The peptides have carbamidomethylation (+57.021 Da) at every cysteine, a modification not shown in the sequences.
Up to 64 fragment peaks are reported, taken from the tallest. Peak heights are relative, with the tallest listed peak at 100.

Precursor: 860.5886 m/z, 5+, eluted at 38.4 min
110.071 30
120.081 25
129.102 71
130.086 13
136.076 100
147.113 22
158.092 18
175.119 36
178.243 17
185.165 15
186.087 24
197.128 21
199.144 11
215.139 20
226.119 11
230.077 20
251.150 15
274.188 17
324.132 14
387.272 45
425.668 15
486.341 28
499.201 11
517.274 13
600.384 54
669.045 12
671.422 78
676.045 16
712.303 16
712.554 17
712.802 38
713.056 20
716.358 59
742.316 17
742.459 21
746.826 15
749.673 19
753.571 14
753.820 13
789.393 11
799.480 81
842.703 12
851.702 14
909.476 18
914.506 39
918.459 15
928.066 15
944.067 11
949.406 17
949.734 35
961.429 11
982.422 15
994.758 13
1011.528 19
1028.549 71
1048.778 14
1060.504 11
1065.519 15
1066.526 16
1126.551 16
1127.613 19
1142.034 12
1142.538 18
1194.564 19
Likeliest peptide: GEHM(ox)NHQFYDNEQDKIHQHFFM(ox)YYVNDGAANVLVR, probability 90%
PTMs: oxidation on M4 and oxidation on M22; Chemical formula: C190H268N54O58S2; Calculated mass: 4297.9123 Da; Mass error: -1.3 ppm; Share of listed intensity explained: 53%; Bond coverage: 15 of 34; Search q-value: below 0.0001; Neutral mass: 4297.907 Da; Residues the ladder does not order: G1-H3, M4-Q7, Y9-M22
Explained peaks:
y(1)	175.119
y(2)	274.188
y(3)	387.272
y(4)	486.341
y(5)	600.384
y(6)	671.422
y(7)	742.459
y(8)	799.480
y(9)	914.506
y(10)	1028.549
y(11)	1127.613
b(3)	324.132
b(7)^2	425.668
b(8)^2	499.201
b(22)^3	949.406
y(1)-NH3	158.092
y(10)-NH3	1011.528
int AN	186.087
int DN	230.077
int IH	251.150
imm H	110.071
imm F	120.081
imm Y	136.076
b(22)^3 M+1	949.734

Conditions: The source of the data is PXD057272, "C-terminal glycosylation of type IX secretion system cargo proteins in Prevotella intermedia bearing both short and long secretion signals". The sample originates from Prevotella intermedia ATCC 25611 = DSM 20706. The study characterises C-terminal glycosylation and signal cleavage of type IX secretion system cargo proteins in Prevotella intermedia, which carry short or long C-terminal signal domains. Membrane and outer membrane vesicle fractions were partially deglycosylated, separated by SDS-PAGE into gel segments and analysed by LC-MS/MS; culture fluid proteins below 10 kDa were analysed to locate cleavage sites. Sample details: strain: ATCC 25611; medium: brain-heart infusion and tryptic soy broth with hemin, vitamin K and cysteine; time: 24 h growth. The protease used was trypsin. The instrument in this experiment was Orbitrap Fusion Lumos.